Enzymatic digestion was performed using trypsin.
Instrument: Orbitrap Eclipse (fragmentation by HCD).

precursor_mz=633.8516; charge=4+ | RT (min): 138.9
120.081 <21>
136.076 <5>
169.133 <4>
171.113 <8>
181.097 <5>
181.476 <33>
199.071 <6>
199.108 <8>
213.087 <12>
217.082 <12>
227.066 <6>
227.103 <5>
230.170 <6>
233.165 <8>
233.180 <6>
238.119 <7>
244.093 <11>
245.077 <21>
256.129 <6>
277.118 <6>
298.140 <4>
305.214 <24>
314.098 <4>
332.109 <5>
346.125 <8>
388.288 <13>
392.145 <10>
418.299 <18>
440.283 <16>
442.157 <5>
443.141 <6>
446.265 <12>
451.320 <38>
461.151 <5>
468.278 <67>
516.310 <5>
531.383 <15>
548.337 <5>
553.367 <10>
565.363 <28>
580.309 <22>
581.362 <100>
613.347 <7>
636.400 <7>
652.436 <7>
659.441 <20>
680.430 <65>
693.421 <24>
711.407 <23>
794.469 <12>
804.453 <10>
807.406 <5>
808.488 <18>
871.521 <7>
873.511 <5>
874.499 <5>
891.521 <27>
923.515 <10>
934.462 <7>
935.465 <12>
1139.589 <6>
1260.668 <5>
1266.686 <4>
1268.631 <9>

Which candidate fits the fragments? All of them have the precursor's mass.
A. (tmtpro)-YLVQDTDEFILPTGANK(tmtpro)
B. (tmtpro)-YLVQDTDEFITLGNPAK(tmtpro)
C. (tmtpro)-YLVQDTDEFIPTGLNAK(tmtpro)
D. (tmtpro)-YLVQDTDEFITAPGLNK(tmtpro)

Answer: A

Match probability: 99%
Fragment annotation:
y1: 451.320
y2: 565.363
y3: 636.400
y4: 693.421
y5: 794.469
y6: 891.521
y6²⁺: 446.265
b1: 468.278
b2: 581.362
b3: 680.430
b4: 808.488
b5: 923.515
b7: 1139.589
b8: 1268.631
y2-NH3: 548.337
y6-H2O: 873.511
y6-NH3: 874.499
a1: 440.283
a2: 553.367
a3: 652.436
int(PT-CO): 171.113
int(PT-H2O): 181.097
int(DT-H2O): 199.071
int(PT): 199.108
int(DT): 217.082
int(DE-H2O): 227.066
int(PTG-H2O): 238.119
int(QD): 244.093
int(DE): 245.077
int(PTG): 256.129
int(EF): 277.118
int(DTD-H2O): 314.098
int(DTD): 332.109
int(TDE): 346.125
int(DEF): 392.145
int(DTDE): 461.151
immonium F: 120.081
immonium Y: 136.076
tag ion: 305.214